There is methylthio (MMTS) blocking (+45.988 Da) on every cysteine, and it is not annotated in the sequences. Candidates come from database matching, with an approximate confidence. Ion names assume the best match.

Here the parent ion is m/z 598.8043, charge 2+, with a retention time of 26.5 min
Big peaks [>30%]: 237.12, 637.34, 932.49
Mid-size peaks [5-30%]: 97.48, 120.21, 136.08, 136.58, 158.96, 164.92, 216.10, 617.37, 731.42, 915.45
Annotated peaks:
m/z 617.37: y(5)
m/z 731.42: y(6) +N
m/z 932.49: y(8) +SN
m/z 915.45: y(8)-NH3
m/z 237.12: a(2)
m/z 136.08: Y immonium
Ranked matches:
- TYSNNSNLKR	90%
Chemical formula: C49H81N17O18; Calculated mass: 1195.5945 Da; Matched intensity: 65%; From protein: Nuclear GTP-binding protein NUG1 (NUG1, P40010); Observed mass: 1195.594 Da; Residues whose order the peaks leave open: T1-Y2, S3-N4, S6-R10

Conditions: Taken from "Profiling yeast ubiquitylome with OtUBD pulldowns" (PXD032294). Material from Saccharomyces cerevisiae was analysed. Sample details: material: whole cell lysate, affinity pulldown eluate; medium: YPD; time: mid-exponential phase. The enzyme used for digestion was trypsin. Data were collected on Q Exactive.